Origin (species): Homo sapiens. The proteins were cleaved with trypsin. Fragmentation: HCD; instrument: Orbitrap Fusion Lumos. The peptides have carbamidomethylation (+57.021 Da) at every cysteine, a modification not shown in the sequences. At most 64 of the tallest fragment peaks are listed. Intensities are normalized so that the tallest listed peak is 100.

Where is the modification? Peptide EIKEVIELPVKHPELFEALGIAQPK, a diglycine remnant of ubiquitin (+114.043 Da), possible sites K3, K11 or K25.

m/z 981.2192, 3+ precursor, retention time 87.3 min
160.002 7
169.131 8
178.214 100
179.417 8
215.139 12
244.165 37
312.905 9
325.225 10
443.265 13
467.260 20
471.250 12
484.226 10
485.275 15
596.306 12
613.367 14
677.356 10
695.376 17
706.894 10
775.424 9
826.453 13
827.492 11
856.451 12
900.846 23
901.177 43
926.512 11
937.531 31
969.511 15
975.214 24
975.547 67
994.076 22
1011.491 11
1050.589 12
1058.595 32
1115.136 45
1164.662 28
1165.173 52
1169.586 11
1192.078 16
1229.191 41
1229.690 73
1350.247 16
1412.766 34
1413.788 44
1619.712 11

K3 bears the modification, and the peptide is EIK[+114.0429]EVIELPVKHPELFEALGIAQPK. Putting the modification on K3 matches y19 2+ at 1058.595, y20 2+ at 1115.136 and y22 2+ at 1229.191; putting it on K11 does not. The site that agrees with y2 at 244.165, y20 2+ at 1115.136 and y22 2+ at 1229.191 is K3 and not K25.

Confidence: almost certain, 99%
Marked peaks:
* 1229.690 = y22 2+ isotope
* 975.547 = precursor-NH3 3+
* 1165.173 = y21 2+ isotope
* 1115.136 = y20 2+
* 1229.191 = y22 2+
* 244.165 = y2
* 1412.766 = y13
* 1058.595 = y19 2+
* 937.531 = y17 2+
* 1164.662 = y21 2+
* 975.214 = precursor-H2O 3+
* 994.076 = y18 2+
* 467.260 = b3-H2O
* 695.376 = b5-H2O
* 1350.247 = y23 2+
* 485.275 = b3
* 613.367 = y6
* 826.453 = b6
* 443.265 = y4
* 596.306 = b4-H2O
* 1050.589 = b8-H2O
* 215.139 = a2
* 926.512 = y9
* 706.894 = y13 2+
* 325.225 = PVK internal
* 775.424 = y14 2+